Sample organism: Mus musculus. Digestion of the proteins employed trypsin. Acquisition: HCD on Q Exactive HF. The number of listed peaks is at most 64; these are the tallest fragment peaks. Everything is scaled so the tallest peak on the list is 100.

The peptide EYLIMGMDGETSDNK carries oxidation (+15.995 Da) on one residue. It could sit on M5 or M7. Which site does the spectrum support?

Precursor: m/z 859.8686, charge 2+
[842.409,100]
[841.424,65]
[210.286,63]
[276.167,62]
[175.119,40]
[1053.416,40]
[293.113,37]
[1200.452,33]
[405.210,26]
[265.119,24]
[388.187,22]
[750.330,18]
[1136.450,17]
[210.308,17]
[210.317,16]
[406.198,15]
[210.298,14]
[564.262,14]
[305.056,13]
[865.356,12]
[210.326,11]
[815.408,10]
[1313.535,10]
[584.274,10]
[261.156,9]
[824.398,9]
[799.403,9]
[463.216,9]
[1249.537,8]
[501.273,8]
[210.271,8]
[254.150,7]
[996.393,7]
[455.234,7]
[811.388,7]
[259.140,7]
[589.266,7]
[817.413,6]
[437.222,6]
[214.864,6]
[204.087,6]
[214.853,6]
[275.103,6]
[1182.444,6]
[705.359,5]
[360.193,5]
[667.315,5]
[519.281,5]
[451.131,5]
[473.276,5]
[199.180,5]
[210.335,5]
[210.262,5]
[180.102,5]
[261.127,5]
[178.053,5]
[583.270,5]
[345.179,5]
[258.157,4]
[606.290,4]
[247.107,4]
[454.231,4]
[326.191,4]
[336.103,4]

y9 at 996.393 and y10 at 1053.416: consistent with M5, not with M7. EYLIM[Oxidation]GMDGETSDNK, with M5 as the site.

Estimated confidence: 99%
Peak labels: y2 at 261.16 | a2 at 265.12 | b2-H2O at 275.10 | b2 at 293.11 | internal M[Oxidation]GM at 336.10 | b3-H2O at 388.19 | b3 at 406.20 | internal M[Oxidation]GMD at 451.13 | y4 at 463.22 | b4-H2O at 501.27 | b4 at 519.28 | y5 at 564.26 | y7 at 750.33 | y8 at 865.36 | y9 at 996.39 | y10 at 1053.42 | y11-CH4SO at 1136.45 | y11-H2O at 1182.44 | y11 at 1200.45 | y12-CH4SO at 1249.54 | y12 at 1313.54